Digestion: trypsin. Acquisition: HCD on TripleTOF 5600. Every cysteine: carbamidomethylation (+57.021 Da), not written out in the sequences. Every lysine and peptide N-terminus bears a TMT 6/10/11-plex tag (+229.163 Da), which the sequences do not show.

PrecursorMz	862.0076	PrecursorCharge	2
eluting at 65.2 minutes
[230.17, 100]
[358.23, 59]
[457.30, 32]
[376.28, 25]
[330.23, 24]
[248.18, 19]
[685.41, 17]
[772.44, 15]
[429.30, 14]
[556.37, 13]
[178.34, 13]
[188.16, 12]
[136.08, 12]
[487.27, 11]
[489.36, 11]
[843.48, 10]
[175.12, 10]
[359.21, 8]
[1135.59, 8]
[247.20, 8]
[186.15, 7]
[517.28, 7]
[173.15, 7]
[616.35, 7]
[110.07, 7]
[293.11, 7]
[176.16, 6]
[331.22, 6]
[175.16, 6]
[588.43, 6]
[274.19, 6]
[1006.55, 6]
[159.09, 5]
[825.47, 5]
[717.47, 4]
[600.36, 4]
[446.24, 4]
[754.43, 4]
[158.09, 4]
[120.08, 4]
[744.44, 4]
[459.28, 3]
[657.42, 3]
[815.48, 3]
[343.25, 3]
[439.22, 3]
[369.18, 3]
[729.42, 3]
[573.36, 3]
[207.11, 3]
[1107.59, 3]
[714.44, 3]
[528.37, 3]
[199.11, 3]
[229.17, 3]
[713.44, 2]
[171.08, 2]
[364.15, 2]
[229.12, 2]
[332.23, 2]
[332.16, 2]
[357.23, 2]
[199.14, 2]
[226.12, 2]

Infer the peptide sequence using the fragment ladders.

From precursor m/z 862.0076 and charge 2+, the neutral mass comes to 1722.001 Da.

Series: y; read from: C-terminus; start: water plus a proton (19.018):
y1 376.28: +357.26 = K(+229.16)
y2 489.36: +113.08 = L/I
y3 588.43: +99.07 = V
y4 717.47: +129.04 = E
Step from the final y ion to the whole peptide (MH+): 1005.54 = an unresolved gap

b series, N-terminal residue first, counted from a proton (1.007):
b1 358.23: +357.22 = Q with the terminal +229.16
b2 457.30: +99.07 = V
b3 556.37: +99.07 = V
b4 685.41: +129.04 = E
b5 772.44: +87.03 = S
b6 843.48: +71.04 = A
b7 1006.55: +163.07 = Y
b8 1135.59: +129.04 = E
Remaining mass between the last b ion and MH+ - H2O: 569.41 = an unresolved gap

The peptide assignment is QVVESAYEVIK, for which the calculated mass is 1721.997 Da. These steps cannot tell L from I.

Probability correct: 99%
Peak labels:
376.28 y1
489.36 y2
588.43 y3
717.47 y4
358.23 b1
457.30 b2
556.37 b3
685.41 b4
772.44 b5
843.48 b6
1006.55 b7
1135.59 b8
754.43 b5-18
825.47 b6-18
330.23 a1
429.30 a2
528.37 a3
657.42 a4
744.44 a5
815.48 a6
1107.59 a8
199.14 int. VV
229.12 int. VE
293.11 int. YE
364.15 int. AYE
136.08 imm. Y
230.17 intact tag